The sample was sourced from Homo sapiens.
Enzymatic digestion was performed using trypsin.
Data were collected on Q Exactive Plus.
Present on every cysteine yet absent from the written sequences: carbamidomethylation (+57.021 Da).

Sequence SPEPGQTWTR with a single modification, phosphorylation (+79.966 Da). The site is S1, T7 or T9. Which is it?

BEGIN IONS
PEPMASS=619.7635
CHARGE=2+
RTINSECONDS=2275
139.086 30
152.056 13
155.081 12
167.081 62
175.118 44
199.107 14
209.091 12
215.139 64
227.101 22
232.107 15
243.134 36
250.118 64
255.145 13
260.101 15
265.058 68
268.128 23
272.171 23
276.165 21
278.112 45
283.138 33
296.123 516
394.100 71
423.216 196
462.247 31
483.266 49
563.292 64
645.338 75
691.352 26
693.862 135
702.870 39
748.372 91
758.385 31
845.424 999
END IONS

The modification is placed on S1, which gives S[Phospho]PEPGQTWTR. The signal assigned to y7 2+ at 423.216, y6 at 748.372 and y7 at 845.424 is compatible with S1 and not with T7. Checked against y7 2+ at 423.216, y6 at 748.372 and y7 at 845.424: S1 fits, no fit for T9.

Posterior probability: 99%
Marked peaks: 175.118 = y1, 276.165 = y2, 462.247 = y3, 563.292 = y4, 691.352 = y5, 748.372 = y6, 845.424 = y7, 423.216 = y7 2+, 265.058 = b2, 394.100 = b3, 167.081 = b2-H3PO4, 296.123 = b3-H3PO4, 155.081 = int PG, 199.107 = int PE-CO, 209.091 = int PE-H2O, 227.101 = int PE, 283.138 = int PGQ